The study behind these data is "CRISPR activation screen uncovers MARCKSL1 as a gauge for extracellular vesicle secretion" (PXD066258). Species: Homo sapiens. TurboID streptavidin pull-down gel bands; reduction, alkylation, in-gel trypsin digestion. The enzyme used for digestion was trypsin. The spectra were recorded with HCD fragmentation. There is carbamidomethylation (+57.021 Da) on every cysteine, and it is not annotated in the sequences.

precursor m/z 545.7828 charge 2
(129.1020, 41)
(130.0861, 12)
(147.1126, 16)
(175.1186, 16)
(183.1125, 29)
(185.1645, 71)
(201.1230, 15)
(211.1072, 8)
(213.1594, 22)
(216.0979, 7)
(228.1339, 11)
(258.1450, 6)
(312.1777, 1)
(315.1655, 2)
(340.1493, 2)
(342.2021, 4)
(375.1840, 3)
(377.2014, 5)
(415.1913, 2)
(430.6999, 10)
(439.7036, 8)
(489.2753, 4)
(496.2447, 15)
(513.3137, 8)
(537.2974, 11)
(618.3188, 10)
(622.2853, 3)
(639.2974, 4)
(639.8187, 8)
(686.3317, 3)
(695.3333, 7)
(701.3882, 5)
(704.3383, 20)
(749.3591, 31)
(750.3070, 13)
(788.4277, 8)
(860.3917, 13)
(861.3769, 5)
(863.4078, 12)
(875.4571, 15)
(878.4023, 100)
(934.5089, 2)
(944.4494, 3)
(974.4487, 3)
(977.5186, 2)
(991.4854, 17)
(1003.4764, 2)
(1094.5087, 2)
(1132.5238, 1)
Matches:
1) VIEMEREGK, 0.99
PTMs: none
Monoisotopic mass: 1089.5488 Da
Backbone bonds with an ion: 6 of 8
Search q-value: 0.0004
Order not shown by the fragments: R6-G8
Peak assignments: {"y1-H2O+": 129.1020, "y1-NH3+": 130.0861, "y1+": 147.1126, "a2+": 185.1645, "b2+": 213.1594, "y3-H2O+": 315.1655, "b3+": 342.2021, "y6++": 375.1840, "internal ERE": 415.1913, "y7-H2O++": 430.6999, "y7++": 439.7036, "y4+": 489.2753, "y8++": 496.2447, "y5+": 618.3188, "y6+": 749.3591, "y7-H2O+": 860.3917, "y7-NH3+": 861.3769, "y7+": 878.4023, "b8+": 944.4494, "y8+": 991.4854}